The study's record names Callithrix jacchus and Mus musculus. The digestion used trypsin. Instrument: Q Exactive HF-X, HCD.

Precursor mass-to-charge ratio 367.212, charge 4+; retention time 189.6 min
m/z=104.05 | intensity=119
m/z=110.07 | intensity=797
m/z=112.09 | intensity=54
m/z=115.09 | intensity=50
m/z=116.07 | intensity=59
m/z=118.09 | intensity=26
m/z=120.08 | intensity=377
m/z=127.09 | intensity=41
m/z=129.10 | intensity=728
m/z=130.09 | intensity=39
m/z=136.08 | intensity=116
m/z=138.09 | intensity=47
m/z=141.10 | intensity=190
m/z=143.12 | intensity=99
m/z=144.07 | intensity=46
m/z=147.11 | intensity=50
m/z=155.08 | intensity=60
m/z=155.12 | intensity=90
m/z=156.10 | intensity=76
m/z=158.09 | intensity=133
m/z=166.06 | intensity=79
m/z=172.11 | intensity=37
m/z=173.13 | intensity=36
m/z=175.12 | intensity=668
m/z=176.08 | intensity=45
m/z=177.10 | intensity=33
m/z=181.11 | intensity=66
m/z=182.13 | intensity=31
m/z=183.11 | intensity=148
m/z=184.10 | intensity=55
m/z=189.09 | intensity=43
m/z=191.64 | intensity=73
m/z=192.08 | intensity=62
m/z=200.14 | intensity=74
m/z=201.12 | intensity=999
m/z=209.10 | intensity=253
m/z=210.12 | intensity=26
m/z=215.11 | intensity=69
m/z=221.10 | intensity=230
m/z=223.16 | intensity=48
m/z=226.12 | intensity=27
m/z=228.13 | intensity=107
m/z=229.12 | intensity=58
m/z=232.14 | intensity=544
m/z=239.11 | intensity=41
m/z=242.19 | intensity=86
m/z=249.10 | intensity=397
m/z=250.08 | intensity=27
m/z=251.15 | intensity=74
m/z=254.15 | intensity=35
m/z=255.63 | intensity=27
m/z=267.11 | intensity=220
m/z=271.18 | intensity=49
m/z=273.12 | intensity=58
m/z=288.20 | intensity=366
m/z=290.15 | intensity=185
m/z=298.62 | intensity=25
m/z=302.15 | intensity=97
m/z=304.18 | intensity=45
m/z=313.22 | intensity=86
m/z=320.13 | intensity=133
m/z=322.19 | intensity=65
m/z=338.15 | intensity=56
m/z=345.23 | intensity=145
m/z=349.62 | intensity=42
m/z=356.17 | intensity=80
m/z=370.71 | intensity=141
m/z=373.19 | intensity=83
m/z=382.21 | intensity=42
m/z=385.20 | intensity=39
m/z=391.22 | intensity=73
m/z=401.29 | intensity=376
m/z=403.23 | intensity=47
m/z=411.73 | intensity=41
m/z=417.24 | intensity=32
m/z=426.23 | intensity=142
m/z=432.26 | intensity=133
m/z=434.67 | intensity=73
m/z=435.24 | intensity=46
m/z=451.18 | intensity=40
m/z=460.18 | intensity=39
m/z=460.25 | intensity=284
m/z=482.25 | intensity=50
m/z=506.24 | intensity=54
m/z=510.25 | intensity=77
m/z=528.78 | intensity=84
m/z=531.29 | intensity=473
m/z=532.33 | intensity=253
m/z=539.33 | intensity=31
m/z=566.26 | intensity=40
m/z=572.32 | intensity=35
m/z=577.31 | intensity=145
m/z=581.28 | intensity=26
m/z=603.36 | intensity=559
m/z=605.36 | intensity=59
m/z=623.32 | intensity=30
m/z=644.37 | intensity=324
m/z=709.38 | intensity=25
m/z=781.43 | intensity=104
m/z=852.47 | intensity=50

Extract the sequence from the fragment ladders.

For precursor m/z 367.212 and charge 4+: neutral mass 1464.819 Da.

With water plus a proton (19.018) as the starting point, the y ladder from the C-terminus reads:
y1 175.12: +156.10 = R
y2 290.15: +115.03 = D
y3 403.23: +113.08 = L/I
y4 460.25: +57.02 = G
y5 531.29: +71.04 = A
y6 644.37: +113.08 = L/I
y7 781.43: +137.06 = H
y8 852.47: +71.04 = A
Final y -> MH+: 613.36 = an open gap

From the N-terminus, the b series, with one proton (1.007) as its origin:
b2 242.19: +241.18 = possibly K + L/I
b3 313.22: +71.03 = A

Between the cleavages of b 313.22 and y 852.47, by the precursor mass: 301.14 = an open gap

So far the sequence reads [gap 241.18]A[gap 301.14]AHLAGLDR, with masses in place of the unread parts. Read L as L or I.

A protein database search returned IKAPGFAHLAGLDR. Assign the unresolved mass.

- IK: calculated 241.179, observed 241.18
- PGF: calculated 301.143, observed 301.14
Peptide mass: 1464.820 Da (calculated).

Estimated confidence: very high
Interpreted peaks:
175.12	y1
290.15	y2
403.23	y3
460.25	y4
531.29	y5
644.37	y6
781.43	y7
391.22	y7++
852.47	y8
528.78	y10++
577.31	y11++
385.20	y11+++
242.19	b2
313.22	b3
411.73	b8++
158.09	y1-NH3
273.12	y2-NH3
226.12	internal APG
302.15	internal PGF
322.19	internal AHL
356.17	internal FAH
373.19	internal APGF
510.25	internal PGFAH
623.32	internal PGFAHL
110.07	imm. H
112.09	imm. R-NH3
120.08	imm. F
Apparently also in the isolation window: DLEHAMLLR (3+), giving b2 229.12, y2 288.20, y3 401.29, y4 532.33, b5 566.26, y5 603.36